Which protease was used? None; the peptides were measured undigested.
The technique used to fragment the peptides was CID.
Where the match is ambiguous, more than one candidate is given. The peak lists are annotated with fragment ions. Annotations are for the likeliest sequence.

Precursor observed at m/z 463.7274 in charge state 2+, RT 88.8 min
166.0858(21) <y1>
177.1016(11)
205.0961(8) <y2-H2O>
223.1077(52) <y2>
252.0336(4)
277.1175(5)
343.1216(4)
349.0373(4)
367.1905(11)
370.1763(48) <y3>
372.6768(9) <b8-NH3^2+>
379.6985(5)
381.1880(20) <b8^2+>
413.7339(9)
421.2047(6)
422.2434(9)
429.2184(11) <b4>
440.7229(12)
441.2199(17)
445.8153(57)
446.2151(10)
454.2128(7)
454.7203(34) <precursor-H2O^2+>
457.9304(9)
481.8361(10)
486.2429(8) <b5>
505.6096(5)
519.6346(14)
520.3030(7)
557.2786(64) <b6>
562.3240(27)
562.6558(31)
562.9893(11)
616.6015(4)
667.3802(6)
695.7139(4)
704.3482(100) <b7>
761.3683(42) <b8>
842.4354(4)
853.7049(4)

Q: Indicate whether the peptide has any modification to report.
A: Modifications to report: none.

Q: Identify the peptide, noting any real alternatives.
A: SRNAGAFGF [99%]

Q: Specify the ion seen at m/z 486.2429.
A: You are looking at b5 at m/z 486.2429, which corresponds to the first 5 residues (SRNAG), charge 1+.